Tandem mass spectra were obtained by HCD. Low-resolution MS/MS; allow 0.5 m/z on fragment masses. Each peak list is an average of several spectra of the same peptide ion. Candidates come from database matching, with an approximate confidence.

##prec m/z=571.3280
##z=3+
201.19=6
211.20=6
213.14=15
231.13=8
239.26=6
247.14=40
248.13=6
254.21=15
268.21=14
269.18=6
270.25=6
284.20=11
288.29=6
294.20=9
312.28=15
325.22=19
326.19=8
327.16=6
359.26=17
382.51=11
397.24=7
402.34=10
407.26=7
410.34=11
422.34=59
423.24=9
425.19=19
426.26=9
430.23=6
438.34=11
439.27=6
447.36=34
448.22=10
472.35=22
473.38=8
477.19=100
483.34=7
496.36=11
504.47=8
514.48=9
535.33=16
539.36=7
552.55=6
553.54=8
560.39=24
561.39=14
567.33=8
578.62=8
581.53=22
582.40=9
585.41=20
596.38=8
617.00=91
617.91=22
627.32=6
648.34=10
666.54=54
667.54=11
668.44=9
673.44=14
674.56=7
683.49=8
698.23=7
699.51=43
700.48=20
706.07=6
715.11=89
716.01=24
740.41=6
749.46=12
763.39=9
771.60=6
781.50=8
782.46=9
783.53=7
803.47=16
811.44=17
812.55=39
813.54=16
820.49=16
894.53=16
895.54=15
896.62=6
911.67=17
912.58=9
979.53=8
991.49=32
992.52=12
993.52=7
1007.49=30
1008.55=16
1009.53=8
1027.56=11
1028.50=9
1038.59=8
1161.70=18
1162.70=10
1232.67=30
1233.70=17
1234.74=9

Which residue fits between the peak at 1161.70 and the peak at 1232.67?
The gap equals 70.97 and corresponds to alanine (A), which has a residue mass of 71.04.

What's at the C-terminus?
K (lysine).

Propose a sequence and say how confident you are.
#1 AVIPVAGLGMHML[+6.0201]PATK 98%

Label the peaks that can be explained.
y(2)-NH3 (231.13), b(3) (284.20), y(7)++ (402.34), y(14)+++ (477.19), y(9)++ (496.36), y(5) (535.33), y(11)++ (581.53), y(12)++ (617.00), y(6) or y(13)++ (666.54), y(14)-H2O++ (706.07), y(14)++ (715.11), y(15)++ (771.60), y(7) (803.47), y(9) (991.49), y(9) iso1 (992.52), y(11) (1161.70), y(11) iso1 (1162.70), y(12) (1232.67), y(12) iso1 (1233.70)

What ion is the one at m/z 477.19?
m/z 477.19: y(14)+++, the last 14 residues (PVAGLGMHMLPATK), charge 3+.

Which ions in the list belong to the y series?
y5, y7, y9, y11, y12, y14 and y15.

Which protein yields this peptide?
UTP--glucose-1-phosphate uridylyltransferase (galF, P0AAB6), residues 6 to 22.

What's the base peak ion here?
The m/z 477.19 peak is y(14)+++, meaning the last 14 residues (PVAGLGMHMLPATK), charge 3+.